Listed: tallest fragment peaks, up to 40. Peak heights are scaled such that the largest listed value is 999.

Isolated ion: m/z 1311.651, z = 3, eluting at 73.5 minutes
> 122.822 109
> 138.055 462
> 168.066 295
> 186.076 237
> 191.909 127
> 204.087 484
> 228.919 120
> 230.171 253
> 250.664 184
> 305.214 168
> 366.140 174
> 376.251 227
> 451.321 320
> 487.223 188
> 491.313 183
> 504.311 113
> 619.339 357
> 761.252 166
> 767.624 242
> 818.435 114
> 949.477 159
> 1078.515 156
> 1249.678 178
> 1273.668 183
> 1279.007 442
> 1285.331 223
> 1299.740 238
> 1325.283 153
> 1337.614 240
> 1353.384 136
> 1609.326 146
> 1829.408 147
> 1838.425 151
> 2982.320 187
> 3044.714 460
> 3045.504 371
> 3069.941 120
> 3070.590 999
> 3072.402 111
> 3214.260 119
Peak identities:
y1 451.321
y6 1299.740
b1 376.251
b2 504.311
b3 619.339
b6 818.435
b7 949.477
b8 1078.515
b10 1337.614
y3-NH3²⁺ 491.313
y15-H3PO4²⁺ 1249.678
precursor-H3PO4³⁺ 1279.007
tag ion 305.214
Best candidate: (tmtpro)-AQDGAAMEMQPLK(tmtpro)S(ph)EEGGDGDEK(tmtpro)DK(tmtpro)
Confidence: 90%
Other possibilities: none in contention
Intensity explained: 31%
From protein: Plasma membrane calcium-transporting ATPase 1 (Atp2b1, G5E829)
Residues: 325-349
Species: Mus musculus
Neutral mass: 3931.931 Da
Order taken from the database: G4-A6, M9-Q10, P11-D19, G20-D24

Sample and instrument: Derived from Mus musculus. Whole brains snap-frozen, trypsin-digested, fractionated by solid-phase extraction; phosphopeptides enriched by site-specific antibody immunoaffinity (protein A beads); LC-MS/MS on Orbitrap Fusion. Sample details: material: whole brain; time: postnatal day 21; extract: phosphopeptide immunoaffinity enrichment. The protease here was trypsin. The instrument was Orbitrap Fusion, and the fragmentation method was HCD.